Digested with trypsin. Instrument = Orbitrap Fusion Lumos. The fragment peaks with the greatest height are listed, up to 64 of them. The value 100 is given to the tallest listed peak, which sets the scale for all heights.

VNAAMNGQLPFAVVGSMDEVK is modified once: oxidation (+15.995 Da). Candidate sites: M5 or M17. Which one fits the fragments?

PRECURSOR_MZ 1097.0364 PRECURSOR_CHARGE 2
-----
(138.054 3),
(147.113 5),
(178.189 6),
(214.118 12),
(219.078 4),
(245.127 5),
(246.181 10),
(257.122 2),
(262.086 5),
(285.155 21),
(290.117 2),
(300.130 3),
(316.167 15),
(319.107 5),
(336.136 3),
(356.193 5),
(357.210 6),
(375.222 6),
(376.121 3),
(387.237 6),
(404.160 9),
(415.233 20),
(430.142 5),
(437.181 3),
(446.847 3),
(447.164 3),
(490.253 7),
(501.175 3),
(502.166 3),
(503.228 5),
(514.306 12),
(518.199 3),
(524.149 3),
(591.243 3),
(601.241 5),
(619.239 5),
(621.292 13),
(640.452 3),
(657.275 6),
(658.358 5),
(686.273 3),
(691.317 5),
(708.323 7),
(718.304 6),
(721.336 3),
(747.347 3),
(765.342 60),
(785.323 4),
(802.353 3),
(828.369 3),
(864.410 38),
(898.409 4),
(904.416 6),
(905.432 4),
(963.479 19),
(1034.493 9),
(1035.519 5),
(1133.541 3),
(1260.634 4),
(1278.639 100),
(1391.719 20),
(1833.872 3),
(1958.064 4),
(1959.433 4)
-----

Take y7 at 765.342, y8 at 864.410 and y12 at 1278.639: this evidence fits M5 and not M17. It sits on M5: VNAAM(ox)NGQLPFAVVGSMDEVK.

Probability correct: 0.99
Fragment matches: 147.113 y1 | 214.118 b2 | 219.078 internal-AM(ox) | 245.127 internal-PF | 246.181 y2 | 257.122 internal-NAA | 262.086 internal-M(ox)N | 285.155 b3 | 290.117 internal-AAM(ox) | 300.130 internal-NGQ | 316.167 internal-PFA | 319.107 internal-M(ox)NG | 356.193 b4 | 357.210 y3-H2O | 375.222 y3 | 404.160 internal-NAAM(ox) | 415.233 internal-PFAV | 447.164 internal-M(ox)NGQ | 490.253 y4 | 503.228 b5 | 621.292 y5 | 708.323 y6 | 765.342 y7 | 785.323 b8-NH3 | 802.353 b8 | 864.410 y8 | 898.409 b9-NH3 | 963.479 y9 | 1260.634 y12-H2O | 1278.639 y12 | 1391.719 y13